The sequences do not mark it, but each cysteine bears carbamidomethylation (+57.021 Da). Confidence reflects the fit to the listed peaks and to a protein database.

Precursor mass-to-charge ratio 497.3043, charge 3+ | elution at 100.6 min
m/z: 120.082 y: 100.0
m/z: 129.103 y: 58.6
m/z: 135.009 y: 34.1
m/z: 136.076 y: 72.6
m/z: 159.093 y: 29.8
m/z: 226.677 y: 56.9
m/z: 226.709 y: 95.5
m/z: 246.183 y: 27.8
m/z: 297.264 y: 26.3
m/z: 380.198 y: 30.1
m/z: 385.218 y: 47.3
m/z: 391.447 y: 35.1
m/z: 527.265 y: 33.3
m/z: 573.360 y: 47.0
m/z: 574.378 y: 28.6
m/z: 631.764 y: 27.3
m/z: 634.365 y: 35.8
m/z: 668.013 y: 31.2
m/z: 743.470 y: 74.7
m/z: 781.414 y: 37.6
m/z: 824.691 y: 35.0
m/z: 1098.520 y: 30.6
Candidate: KVFSATLGLVDIVK (prob. 0.90)
Elemental formula: C70H120N16O19 | Error: -0.3 ppm | Matched intensity: 35% | Bonds covered: 4 of 13 | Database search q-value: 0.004 | Protein match: Poly [ADP-ribose] polymerase 1 (PARP1, P09874) | Protein positions: 551-564 | Organism: Homo sapiens | Neutral mass: 1488.891 Da | Order not shown by the fragments: K1-T6, G8-L9, V10-I12, V13-K14
What each peak is:
y(2)	246.183
y(5)	573.360
y(7)	743.470
b(6)	634.365
y(1)-H2O	129.103
immonium F	120.082

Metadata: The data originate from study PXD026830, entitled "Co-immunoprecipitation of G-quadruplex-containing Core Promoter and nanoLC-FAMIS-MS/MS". Material from Homo sapiens was analysed. Recorded for this sample: strain: HEK293T; material: nuclear extract; extract: pull-down with biotinylated G4-containing core promoter DNA; treatment: vehicle (DMSO). Enzyme: trypsin. Mass spectrometer Orbitrap Exploris 480, fragmentation HCD.